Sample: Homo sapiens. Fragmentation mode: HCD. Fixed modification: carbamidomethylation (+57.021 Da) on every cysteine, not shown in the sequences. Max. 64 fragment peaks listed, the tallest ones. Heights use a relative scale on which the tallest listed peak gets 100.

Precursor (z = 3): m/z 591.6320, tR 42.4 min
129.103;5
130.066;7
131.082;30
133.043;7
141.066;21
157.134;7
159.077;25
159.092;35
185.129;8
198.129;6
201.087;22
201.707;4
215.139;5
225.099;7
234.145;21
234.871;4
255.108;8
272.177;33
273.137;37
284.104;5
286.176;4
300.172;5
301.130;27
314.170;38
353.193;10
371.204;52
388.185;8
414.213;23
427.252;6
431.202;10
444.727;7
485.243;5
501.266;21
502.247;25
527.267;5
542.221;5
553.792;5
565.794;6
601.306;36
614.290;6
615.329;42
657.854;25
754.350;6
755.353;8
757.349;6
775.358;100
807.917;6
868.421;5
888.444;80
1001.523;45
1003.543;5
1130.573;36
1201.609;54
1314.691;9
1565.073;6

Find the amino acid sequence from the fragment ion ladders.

With a charge of 3+, the precursor at m/z 591.6320 amounts to 1771.874 Da as a neutral molecule.

With water plus a proton (19.018) as the starting point, the y ladder from the C-terminus reads:
y2 234.145: +215.127 = tentatively K + S, order unknown
y3 371.204: +137.059 = H
y4 502.247: +131.043 = M
y5 615.329: +113.082 = L/I
y6 775.358: +160.029 = C(+57.02)
y7 888.444: +113.086 = L/I
y8 1001.523: +113.079 = L/I
y9 1130.573: +129.050 = E
y10 1201.609: +71.036 = A
y11 1314.691: +113.082 = L/I
Interval from the last y ion to the full peptide (MH+): 458.19 = a gap that this step does not resolve

That gives [458.19 Da]LAELLCLMH[215.127 Da]; these steps do not settle the rest. L = Leu or Ile.

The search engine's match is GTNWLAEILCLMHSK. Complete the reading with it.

- GTNW: calculated 458.191, observed 458.19
- SK: calculated 215.127, observed 215.127
The peptide's calculated mass is 1771.875 Da.

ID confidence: 99%
Matched peaks: 129.103 y1-H2O, 131.082 a2, 133.043 Imm-C(cam), 141.066 b2-H2O, 157.134 int(LA-CO), 159.077 b2, 159.092 Imm-W, 185.129 int(LA), 201.087 int(AE), 225.099 int(HS), 234.145 y2, 255.108 b3-H2O, 272.177 int(WL-CO), 273.137 int(NW-CO), 300.172 int(WL), 301.130 int(NW), 314.170 int(LAE), 353.193 y3-H2O, 371.204 y3, 388.185 y6^2+, 414.213 int(NWL), 427.252 int(LAEI), 444.727 y7^2+, 501.266 y8^2+, 502.247 y4, 542.221 int(CLMH), 565.794 y9^2+, 601.306 y10^2+, 615.329 y5, 657.854 y11^2+, 754.350 b7-H2O, 757.349 y6-H2O, 775.358 y6, 807.917 y13^2+, 868.421 b8-NH3, 888.444 y7, 1001.523 y8, 1130.573 y9, 1201.609 y10, 1314.691 y11